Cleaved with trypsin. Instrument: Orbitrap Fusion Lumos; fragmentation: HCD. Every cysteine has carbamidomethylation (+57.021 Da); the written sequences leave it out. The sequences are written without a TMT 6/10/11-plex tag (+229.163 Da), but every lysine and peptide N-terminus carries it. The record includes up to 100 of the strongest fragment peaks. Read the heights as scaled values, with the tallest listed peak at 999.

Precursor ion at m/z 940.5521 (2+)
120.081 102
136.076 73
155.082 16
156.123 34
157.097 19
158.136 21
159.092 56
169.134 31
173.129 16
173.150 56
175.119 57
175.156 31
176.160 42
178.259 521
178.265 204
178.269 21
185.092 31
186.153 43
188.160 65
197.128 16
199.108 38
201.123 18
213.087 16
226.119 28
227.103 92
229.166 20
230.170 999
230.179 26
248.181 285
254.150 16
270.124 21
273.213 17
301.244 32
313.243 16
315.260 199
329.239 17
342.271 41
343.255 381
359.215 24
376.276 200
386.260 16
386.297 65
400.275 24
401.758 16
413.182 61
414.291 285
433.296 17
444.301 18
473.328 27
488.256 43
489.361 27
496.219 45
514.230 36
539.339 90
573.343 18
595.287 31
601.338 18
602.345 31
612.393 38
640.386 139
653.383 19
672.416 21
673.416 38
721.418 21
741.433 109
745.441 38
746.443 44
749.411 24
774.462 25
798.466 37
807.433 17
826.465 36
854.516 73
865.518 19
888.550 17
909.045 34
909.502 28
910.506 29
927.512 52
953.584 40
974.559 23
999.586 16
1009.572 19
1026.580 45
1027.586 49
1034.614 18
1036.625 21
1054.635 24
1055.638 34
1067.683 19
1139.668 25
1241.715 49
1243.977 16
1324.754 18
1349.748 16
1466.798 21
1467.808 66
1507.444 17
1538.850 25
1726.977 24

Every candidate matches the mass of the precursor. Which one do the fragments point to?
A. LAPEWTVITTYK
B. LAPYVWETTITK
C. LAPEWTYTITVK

A.

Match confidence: 99%
Peaks accounted for:
* 136.08 = Y immonium
* 159.09 = W immonium
* 230.17 = tag ion
* 315.26 = a1
* 343.26 = b1
* 376.28 = y1
* 386.30 = a2
* 413.18 = internal-PEW
* 414.29 = b2
* 514.23 = internal-PEWT
* 539.34 = y2
* 612.39 = a4
* 640.39 = b4
* 741.43 = y4
* 798.47 = a5
* 826.47 = b5
* 854.52 = y5
* 909.50 = b6-H2O
* 910.51 = b6-H2O M+1
* 927.51 = b6
* 953.58 = y6
* 1026.58 = b7
* 1027.59 = b7 M+1
* 1036.63 = y7-H2O
* 1054.64 = y7
* 1139.67 = b8
* 1466.80 = y10